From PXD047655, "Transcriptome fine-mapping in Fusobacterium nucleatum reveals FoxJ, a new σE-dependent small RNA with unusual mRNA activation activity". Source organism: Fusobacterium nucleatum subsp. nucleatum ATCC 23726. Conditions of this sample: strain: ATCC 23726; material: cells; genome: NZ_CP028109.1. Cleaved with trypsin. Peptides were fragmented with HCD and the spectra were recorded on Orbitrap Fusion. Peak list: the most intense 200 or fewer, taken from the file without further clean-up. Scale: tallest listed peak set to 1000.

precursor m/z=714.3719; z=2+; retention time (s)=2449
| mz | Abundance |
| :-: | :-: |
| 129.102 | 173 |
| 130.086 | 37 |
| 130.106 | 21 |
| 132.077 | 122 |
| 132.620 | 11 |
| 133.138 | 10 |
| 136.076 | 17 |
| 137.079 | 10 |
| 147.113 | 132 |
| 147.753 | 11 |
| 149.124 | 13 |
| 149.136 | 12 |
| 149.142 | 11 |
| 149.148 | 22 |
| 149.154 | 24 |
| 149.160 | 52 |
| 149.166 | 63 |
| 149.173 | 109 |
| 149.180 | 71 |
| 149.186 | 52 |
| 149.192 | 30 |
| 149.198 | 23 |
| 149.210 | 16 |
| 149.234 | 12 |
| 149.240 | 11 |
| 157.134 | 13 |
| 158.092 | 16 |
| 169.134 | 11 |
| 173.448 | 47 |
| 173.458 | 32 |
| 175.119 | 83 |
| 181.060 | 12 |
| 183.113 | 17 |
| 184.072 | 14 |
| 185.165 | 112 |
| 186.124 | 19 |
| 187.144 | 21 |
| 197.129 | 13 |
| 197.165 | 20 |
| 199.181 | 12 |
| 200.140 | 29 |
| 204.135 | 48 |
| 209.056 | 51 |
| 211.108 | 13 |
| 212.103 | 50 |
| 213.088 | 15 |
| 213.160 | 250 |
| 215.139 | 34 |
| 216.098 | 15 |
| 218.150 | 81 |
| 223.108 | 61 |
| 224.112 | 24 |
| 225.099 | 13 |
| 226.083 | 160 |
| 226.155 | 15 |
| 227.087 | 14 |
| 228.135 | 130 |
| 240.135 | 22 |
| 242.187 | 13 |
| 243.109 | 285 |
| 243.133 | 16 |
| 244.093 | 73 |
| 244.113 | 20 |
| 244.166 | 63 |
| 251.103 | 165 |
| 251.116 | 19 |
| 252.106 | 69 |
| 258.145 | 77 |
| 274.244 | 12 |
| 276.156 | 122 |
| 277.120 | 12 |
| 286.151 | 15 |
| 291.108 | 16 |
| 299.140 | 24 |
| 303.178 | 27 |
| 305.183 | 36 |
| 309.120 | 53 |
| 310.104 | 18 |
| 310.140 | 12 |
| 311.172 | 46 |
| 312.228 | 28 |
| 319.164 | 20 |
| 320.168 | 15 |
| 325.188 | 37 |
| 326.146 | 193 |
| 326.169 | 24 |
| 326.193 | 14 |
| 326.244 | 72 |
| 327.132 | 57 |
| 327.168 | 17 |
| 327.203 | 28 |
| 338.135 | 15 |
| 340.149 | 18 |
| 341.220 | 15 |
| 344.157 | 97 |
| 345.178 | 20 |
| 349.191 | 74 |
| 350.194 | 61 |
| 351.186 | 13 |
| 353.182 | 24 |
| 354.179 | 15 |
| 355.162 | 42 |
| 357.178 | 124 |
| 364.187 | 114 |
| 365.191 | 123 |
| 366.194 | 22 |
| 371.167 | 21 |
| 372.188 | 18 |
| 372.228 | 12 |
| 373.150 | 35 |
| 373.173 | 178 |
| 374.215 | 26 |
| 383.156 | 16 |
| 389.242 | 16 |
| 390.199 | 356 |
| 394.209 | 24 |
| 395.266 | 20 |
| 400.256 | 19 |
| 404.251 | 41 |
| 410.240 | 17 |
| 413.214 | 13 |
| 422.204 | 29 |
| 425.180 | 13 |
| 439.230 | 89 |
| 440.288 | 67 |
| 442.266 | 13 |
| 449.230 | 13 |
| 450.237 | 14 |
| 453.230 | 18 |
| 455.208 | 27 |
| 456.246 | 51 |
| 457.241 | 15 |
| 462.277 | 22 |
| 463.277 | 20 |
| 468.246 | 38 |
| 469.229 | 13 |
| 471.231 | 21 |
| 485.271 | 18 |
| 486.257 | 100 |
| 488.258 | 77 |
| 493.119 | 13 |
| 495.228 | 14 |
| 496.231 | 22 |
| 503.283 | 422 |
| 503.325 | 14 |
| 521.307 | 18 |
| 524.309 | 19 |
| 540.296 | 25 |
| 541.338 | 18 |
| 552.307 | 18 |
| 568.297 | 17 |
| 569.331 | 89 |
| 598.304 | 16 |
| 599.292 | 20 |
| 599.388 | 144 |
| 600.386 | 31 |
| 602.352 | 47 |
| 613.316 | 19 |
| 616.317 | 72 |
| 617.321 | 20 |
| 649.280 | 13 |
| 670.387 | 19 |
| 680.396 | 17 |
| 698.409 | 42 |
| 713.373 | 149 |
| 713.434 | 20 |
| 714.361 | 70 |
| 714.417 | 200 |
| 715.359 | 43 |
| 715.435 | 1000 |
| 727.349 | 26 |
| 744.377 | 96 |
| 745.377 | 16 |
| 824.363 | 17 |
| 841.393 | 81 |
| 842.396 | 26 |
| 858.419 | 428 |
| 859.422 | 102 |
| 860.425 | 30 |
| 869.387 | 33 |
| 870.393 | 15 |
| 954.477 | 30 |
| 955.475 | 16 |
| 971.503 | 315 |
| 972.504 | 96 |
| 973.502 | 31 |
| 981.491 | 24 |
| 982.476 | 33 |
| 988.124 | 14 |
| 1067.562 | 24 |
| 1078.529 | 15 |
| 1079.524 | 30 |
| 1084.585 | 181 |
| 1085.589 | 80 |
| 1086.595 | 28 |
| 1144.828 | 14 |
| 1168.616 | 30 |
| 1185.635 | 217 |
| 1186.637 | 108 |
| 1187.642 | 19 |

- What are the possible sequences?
  NQTLINQQNAQR, probability 99%

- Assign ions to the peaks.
  y1 at 175.119; y2 at 303.178; y3 at 374.215; y4 at 488.258; y5 at 616.317; y6 at 744.377; y7 at 858.419; y8 at 971.503; y8^2+ at 486.257; y9 at 1084.585; y10 at 1185.635; b2 at 243.109; b3 at 344.157; b4 at 457.241; y1-NH3 at 158.092; y2-NH3 at 286.151; y4-NH3 at 471.231; y5-NH3 at 599.292; y6-NH3 at 727.349; y7-NH3 at 841.393; y8-NH3 at 954.477; y9-NH3 at 1067.562; y10-NH3 at 1168.616; b2-H2O at 225.099; b2-NH3 at 226.083; b3-H2O at 326.146; b3-NH3 at 327.132; b4-H2O at 439.230; internal-LIN at 341.220; internal-NQQ at 371.167; internal-TLIN at 442.266; b2-NH3 M+1 at 227.087; b2 M+1 at 244.113; y5 M+1 at 617.321; y6 M+1 at 745.377; y7-NH3 M+1 at 842.396; y7 M+1 at 859.422; y7 M+2 at 860.425; y8-NH3 M+1 at 955.475; y8 M+1 at 972.504; y8 M+2 at 973.502; y9 M+1 at 1085.589; y9 M+2 at 1086.595; y10 M+1 at 1186.637; y10 M+2 at 1187.642

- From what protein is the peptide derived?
  Uncharacterized protein (HMPREF0397_0082, D5RA47), residues 23 to 34.

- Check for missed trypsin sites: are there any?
  Zero.